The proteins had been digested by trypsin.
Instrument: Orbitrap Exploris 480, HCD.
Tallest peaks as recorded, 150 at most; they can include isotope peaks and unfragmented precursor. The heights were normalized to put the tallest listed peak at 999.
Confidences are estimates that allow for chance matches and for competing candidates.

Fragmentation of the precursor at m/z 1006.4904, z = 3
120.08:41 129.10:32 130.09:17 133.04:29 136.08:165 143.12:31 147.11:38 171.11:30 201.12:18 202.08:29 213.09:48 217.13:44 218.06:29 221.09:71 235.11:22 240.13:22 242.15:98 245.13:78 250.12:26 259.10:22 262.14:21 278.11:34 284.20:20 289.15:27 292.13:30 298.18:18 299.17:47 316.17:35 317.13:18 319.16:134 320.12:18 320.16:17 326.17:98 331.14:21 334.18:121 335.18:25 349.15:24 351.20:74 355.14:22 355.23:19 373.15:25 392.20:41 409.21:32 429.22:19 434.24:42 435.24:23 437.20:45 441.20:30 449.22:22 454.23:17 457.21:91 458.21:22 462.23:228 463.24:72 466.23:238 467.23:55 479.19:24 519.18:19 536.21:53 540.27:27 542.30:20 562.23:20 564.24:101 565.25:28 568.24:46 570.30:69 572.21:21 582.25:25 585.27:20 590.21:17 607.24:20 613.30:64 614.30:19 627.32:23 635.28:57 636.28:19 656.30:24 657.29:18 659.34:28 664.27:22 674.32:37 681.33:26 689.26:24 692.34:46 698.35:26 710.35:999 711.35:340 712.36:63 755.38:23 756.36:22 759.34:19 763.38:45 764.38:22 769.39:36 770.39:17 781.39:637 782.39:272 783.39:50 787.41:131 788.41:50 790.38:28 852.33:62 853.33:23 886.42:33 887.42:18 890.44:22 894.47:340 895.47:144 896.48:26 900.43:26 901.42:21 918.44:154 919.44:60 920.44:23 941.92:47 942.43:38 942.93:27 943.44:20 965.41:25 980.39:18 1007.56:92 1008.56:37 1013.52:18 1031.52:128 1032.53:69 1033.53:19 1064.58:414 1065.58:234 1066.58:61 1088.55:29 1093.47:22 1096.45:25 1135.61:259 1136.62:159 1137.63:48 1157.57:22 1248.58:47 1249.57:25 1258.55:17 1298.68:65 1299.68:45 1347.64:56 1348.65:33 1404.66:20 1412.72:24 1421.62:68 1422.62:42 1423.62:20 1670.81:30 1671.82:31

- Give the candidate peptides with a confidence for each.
  YGIQPDIMIGC(cam)VGGGSNYAGLIAPFFGDK (99%)

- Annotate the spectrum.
  120.08 immonium F | 129.10 y1-H2O | 130.09 y1-NH3 | 133.04 immonium C(cam) | 136.08 immonium Y | 143.12 int. GI-CO | 147.11 y1 | 171.11 int. GI | 202.08 int. SN | 213.09 int. PD | 217.13 int. PF-CO | 218.06 int. GC(cam) | 221.09 b2 | 235.11 int. YA | 242.15 int. IQ | 245.13 int. PF | 250.12 int. NY-CO | 259.10 int. GSN | 262.14 y2 | 278.11 int. NY | 284.20 int. GLI | 292.13 int. YAG | 299.17 int. GIQ | 316.17 b3-H2O | 317.13 int. GC(cam)V | 319.16 y3 | 320.12 int. FGD | 320.16 y3 isotope | 326.17 int. PDI | 331.14 int. IGC(cam) | 334.18 b3 | 335.18 b3 isotope | 349.15 int. NYA | 355.23 int. AGLI | 392.20 int. PFF | 434.24 a4 | 435.24 a4 isotope | 449.22 int. PFFG | 454.23 int. IQPD | 457.21 int. PDIM | 458.21 int. PDIM isotope | 462.23 b4 | 463.24 int. APFF | 466.23 y4 | 467.23 y4 isotope | 564.24 int. PFFGD | 565.25 int. PFFGD isotope | 570.30 int. PDIMI | 613.30 y5 | 614.30 y5 isotope | 627.32 int. PDIMIG | 656.30 b6-H2O | 657.29 b6-NH3 | 674.32 b6 | 692.34 y6-H2O | 698.35 y13-NH3^2 | 710.35 y6 | 711.35 y6 isotope | 712.36 y6 2nd isotope | 763.38 y7-H2O | 764.38 y7-H2O isotope | 769.39 b7-H2O | 770.39 b7-H2O isotope | 781.39 y7 | 782.39 y7 isotope | 783.39 y7 2nd isotope | 787.41 b7 | 788.41 b7 isotope | 890.44 a8 | 894.47 y8 | 895.47 y8 isotope | 896.48 y8 2nd isotope | 900.43 b8-H2O | 901.42 b8-NH3 | 918.44 b8 | 919.44 b8 isotope | 920.44 b8 2nd isotope | 1013.52 b9-H2O | 1031.52 b9 | 1032.53 b9 isotope | 1033.53 b9 2nd isotope | 1064.58 y10 | 1065.58 y10 isotope | 1066.58 y10 2nd isotope | 1088.55 b10 | 1135.61 y11 | 1136.62 y11 isotope | 1137.63 y11 2nd isotope | 1248.58 b11 | 1249.57 b11 isotope | 1298.68 y12 | 1299.68 y12 isotope | 1347.64 b12 | 1348.65 b12 isotope | 1404.66 b13 | 1412.72 y13 | 1670.81 y17 | 1671.82 y17 isotope

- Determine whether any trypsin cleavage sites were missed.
  It has none.

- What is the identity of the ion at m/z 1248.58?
  You are looking at b11 at m/z 1248.58, which corresponds to the first 11 residues (YGIQPDIMIGC), charge 1+.

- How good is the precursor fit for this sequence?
  Referenced to the computed m/z of 1006.4894, the error is +1.0 ppm.